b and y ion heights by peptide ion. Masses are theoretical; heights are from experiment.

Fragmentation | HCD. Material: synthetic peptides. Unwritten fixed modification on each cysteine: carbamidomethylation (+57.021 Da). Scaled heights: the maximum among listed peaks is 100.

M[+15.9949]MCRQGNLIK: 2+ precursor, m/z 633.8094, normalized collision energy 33
(447.6726 100) b7(2+)
(147.1128 90) y1
(1007.4219 66) b8
(504.2146 53) b8(2+)
(894.3379 47) b7
(260.1969 42) y2
(1120.5060 39) b9
(373.2809 13) y3
(780.2950 11) b6
(988.5356 10) y8

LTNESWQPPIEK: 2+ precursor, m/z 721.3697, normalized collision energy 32
(583.3450 100) y5
(984.5149 14) y8
(486.2922 10) y4
(897.4828 8) y7
(1227.6005 7) y10
(215.1390 6) b2
(276.1554 5) y2
(1113.5575 5) y9
(711.4036 4) y6
(458.2245 3) b4
(329.1819 3) b3
(147.1128 3) y1
(731.3359 2) b6
(545.2566 2) b5
(859.3945 1) b7
(1328.6481 1) y11
(389.2395 1) y3
(614.3038 1) y10(2+)

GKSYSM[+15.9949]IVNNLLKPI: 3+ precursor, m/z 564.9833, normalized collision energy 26
(229.1547 100) y2
(783.3705 62) b7
(470.3337 57) y4
(811.5036 57) y7
(670.2865 40) b6
(357.2496 31) y3
(612.3081 22) b11(2+)
(555.7661 22) b10(2+)
(697.4607 19) y6
(882.4390 18) b8
(583.4178 15) y5
(392.1889 15) b7(2+)
(1110.5248 13) b10
(186.1237 12) b2
(335.6469 11) b6(2+)
(1336.6930 10) b12
(441.7231 10) b8(2+)
(910.5720 9) y8
(996.4819 7) b9
(132.1019 7) y1
(498.7446 6) b9(2+)
(406.2554 5) y7(2+)
(732.8976 4) b13(2+)
(436.2191 4) b4
(668.8501 4) b12(2+)
(455.7896 3) y8(2+)
(1223.6089 3) b11
(292.2125 2) y5(2+)
(349.2340 2) y6(2+)
(523.2511 2) b5

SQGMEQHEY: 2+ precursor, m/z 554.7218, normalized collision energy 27
(182.0812 100) y1
(893.3458 78) y7
(216.0979 50) b2
(311.1237 23) y2
(705.2839 14) y5
(448.1827 14) y3
(836.3243 8) y6
(576.2413 7) y4
(511.2058 5) y8(2+)
(404.1598 2) b4